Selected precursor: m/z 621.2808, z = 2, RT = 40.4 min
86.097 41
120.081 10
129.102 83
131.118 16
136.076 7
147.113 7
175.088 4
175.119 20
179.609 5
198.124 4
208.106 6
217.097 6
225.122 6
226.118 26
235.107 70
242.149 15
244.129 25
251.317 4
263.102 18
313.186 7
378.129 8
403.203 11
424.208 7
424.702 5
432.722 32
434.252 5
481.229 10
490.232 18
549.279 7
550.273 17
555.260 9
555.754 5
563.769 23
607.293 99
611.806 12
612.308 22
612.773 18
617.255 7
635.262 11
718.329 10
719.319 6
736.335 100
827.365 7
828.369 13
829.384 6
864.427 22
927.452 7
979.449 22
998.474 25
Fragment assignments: 175.119 is y1 +R | 403.203 is y3 +NN | 550.273 is y4 +F | 607.293 is y5 +G | 736.335 is y6 +E | 864.427 is y7 +K | 432.722 is y7^2 | 979.449 is y8 +D | 490.232 is y8^2 | 563.769 is y9^2 +F | 263.102 is b2 +DF | 378.129 is b3 +D | 635.262 is b5 +KE | 718.329 is y6-18 | 424.208 is y7-17^2 | 481.229 is y8-18^2 | 555.260 is y9-17^2 | 617.255 is b5-18 | 235.107 is a2 | 612.773 is prec-17^2 | 244.129 is int DK | 120.081 is immonium F
Sequences that fit:
1. DFDKEGFNNR (high, 99%)
Mods: none
Elemental formula: C53H76N16O19
Explained intensity: 61%
Backbone bonds with an ion: 8 of 9
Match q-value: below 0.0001
From protein: Peptidase T (pepT, A0ABM5M2F4)
Measured neutral mass: 1240.547 Da
Likely also present: IQAVYDDKMR (2+), giving 242.149 is b2 | 313.186 is b3 | 434.252 is y3 | 549.279 is y4 | 827.365 is y6

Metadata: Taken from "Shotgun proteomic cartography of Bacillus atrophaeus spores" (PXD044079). Sampled organism(s): Bacillus atrophaeus ATCC 9372. Recorded for this sample: strain: ATCC 9372; material: spores; extract: SDS-PAGE single band, trypsin digest. The protease here was trypsin. Instrument = Q Exactive HF.